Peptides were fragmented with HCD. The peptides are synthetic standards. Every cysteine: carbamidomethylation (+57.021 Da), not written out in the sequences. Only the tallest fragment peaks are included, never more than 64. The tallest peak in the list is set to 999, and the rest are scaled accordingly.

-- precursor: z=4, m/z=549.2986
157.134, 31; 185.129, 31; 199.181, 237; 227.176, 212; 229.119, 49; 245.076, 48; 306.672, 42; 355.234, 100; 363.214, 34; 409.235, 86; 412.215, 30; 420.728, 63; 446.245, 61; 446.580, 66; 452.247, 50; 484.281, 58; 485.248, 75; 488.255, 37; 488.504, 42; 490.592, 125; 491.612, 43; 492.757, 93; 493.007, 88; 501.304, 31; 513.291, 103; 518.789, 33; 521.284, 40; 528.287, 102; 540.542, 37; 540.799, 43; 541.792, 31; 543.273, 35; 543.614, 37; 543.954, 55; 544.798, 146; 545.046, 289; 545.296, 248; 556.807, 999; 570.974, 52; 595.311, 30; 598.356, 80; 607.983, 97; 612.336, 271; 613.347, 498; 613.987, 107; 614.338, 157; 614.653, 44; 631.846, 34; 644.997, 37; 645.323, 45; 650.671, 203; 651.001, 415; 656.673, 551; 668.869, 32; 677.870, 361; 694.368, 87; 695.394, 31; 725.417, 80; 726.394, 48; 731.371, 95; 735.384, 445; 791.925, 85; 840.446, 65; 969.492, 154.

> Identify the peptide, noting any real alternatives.
LLQEQLDEISSRSPPEKPK
Probability: 99%

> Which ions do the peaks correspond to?
501.304 [y4], 598.356 [y5], 513.291 [y9(2+)], 556.807 [y10(2+)], 613.347 [y11(2+)], 409.235 [y11(3+)], 677.870 [y12(2+)], 452.247 [y12(3+)], 735.384 [y13(2+)], 490.592 [y13(3+)], 791.925 [y14(2+)], 528.287 [y14(3+)], 570.974 [y15(3+)], 613.987 [y16(3+)], 656.673 [y17(3+)], 492.757 [y17(4+)], 694.368 [y18(3+)], 227.176 [b2], 355.234 [b3], 484.281 [b4], 612.336 [b5], 725.417 [b6], 840.446 [b7], 969.492 [b8], 668.869 [y12-H2O(2+)], 595.311 [b5-NH3], 199.181 [a2], 544.798 [precursor-H2O(4+)], 545.046 [precursor-NH3(4+)], 229.119 [internal LD], 245.076 [internal DE], 493.007 [y17(4+) isotope], 545.296 [precursor-NH3(4+) isotope]